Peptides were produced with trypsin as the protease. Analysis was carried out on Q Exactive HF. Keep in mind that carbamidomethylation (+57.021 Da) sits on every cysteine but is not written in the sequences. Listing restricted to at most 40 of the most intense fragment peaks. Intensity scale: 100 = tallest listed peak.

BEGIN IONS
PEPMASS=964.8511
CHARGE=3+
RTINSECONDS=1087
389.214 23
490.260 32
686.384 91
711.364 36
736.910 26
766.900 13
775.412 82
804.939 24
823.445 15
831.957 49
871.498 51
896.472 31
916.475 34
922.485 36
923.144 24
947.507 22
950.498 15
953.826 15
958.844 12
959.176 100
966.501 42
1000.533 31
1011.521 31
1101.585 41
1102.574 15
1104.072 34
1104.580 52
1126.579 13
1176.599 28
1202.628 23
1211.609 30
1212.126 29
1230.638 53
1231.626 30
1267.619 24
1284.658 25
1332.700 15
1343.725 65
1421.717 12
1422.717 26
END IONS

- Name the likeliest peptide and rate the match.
  KTIQATNHVYQHKIETEGKPVTNQK [confident, 99%]

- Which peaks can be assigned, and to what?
  389.214 → y3
490.260 → y4
686.384 → y6
711.364 → b12^2+
766.900 → b13-NH3^2+
775.412 → b13^2+
804.939 → y14^2+
823.445 → b14-NH3^2+
831.957 → b14^2+
871.498 → y8
896.472 → b15^2+
950.498 → y16^2+
958.844 → precursor-H2O^3+
959.176 → precursor-NH3^3+
1000.533 → y9
1011.521 → b17^2+
1101.585 → y10
1104.072 → b19^2+
1104.580 → b19^2+ M+1
1202.628 → y21-H2O^2+
1211.609 → y21^2+
1230.638 → y11
1267.619 → b11-NH3
1284.658 → b11
1343.725 → y12
1421.717 → b12

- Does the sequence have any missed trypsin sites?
  After K1 and K13; 2 in total.

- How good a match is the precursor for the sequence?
  Theoretical m/z = 964.8491, thus error = +2.1 ppm.